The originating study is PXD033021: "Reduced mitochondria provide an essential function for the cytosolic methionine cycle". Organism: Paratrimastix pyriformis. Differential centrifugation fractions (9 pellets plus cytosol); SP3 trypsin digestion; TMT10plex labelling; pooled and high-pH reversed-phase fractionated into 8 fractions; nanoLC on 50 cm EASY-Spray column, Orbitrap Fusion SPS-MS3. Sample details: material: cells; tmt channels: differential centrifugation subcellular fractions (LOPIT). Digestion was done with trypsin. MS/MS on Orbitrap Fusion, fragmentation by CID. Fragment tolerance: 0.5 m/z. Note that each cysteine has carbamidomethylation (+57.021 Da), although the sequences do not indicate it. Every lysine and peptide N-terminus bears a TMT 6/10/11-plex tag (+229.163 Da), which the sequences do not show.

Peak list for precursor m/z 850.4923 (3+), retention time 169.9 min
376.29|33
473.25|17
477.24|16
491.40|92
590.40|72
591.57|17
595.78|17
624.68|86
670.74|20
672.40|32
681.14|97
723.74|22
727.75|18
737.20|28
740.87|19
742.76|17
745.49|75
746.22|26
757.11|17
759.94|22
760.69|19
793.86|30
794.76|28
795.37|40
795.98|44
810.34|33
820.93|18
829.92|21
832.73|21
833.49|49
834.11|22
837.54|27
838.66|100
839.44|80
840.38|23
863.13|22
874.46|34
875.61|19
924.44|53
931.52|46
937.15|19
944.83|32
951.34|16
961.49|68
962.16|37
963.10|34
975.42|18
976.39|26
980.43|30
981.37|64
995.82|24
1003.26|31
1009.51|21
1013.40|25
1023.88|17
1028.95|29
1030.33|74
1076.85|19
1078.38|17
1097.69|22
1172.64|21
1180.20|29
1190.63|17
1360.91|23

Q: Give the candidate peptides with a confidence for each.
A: VTFLTALTNGLEVSNGLVDK
Certainty: 0.99
Could also be: none found

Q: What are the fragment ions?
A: 376.29 y1, 491.40 y2, 590.40 y3, 760.69 y5, 874.46 y6, 961.49 y7, 975.42 b7, 1076.85 b8, 1190.63 b9, 624.68 b10++, 1360.91 b11, 681.14 b11++, 745.49 b12++, 795.37 b13++, 838.66 b14++, 924.44 b16++, 980.43 b17++, 1030.33 b18++, 473.25 y2-H2O, 1172.64 y9-NH3 or b9-H2O, 591.57 y3 isotope, 875.61 y6 isotope

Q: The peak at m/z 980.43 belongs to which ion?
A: m/z 980.43 = b17++; the first 17 residues (VTFLTALTNGLEVSNGL), charge 2+.

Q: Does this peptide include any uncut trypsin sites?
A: No missed cleavages.

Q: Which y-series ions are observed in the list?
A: y1, y2, y3, y5, y6 and y7.

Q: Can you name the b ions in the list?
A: b7, b8, b9, b10, b11, b12, b13, b14, b16, b17 and b18.